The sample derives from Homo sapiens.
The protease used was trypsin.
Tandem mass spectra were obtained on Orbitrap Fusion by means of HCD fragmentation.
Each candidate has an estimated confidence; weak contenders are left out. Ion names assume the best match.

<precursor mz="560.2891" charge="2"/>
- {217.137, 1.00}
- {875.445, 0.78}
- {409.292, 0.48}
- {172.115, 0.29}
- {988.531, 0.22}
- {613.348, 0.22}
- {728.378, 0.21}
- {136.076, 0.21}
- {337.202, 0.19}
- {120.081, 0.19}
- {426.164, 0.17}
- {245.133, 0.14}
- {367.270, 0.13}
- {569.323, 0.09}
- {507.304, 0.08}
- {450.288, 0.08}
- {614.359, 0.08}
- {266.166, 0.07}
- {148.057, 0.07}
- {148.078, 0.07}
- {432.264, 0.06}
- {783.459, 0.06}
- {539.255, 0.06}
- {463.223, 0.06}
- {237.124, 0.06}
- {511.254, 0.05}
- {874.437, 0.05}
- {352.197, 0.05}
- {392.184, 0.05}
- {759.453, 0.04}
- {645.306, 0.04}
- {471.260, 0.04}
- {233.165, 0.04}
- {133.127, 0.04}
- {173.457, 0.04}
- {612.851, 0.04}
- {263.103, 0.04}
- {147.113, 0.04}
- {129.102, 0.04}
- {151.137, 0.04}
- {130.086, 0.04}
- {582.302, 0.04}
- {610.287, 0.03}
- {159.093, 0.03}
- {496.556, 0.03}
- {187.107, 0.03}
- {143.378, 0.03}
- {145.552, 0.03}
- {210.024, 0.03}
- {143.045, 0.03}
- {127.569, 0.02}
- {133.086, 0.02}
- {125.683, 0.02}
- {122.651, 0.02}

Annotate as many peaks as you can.
151.137 (y1 +K[+4.0251]), 266.166 (y2 +D), 337.202 (y3 +A), 450.288 (y4 +L), 613.348 (y5 +Y), 728.378 (y6 +D), 875.445 (y7 +F), 988.531 (y8 +L), 245.133 (b2 +ML), 133.127 (y1-H2O), 217.137 (a2), 263.103 (internal FD), 392.184 (internal DYL), 426.164 (internal FDY), 463.223 (internal DYLA), 539.255 (internal LFDY), 120.081 (immonium F), 136.076 (immonium Y)

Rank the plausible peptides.
MLFDYLADK[+4.0251]
Estimated probability: 99%
Other possibilities: -

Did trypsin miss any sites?
No.

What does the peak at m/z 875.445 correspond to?
At m/z 875.445 the ion is y7, which denotes the last 7 residues (FDYLADK), charge 1+.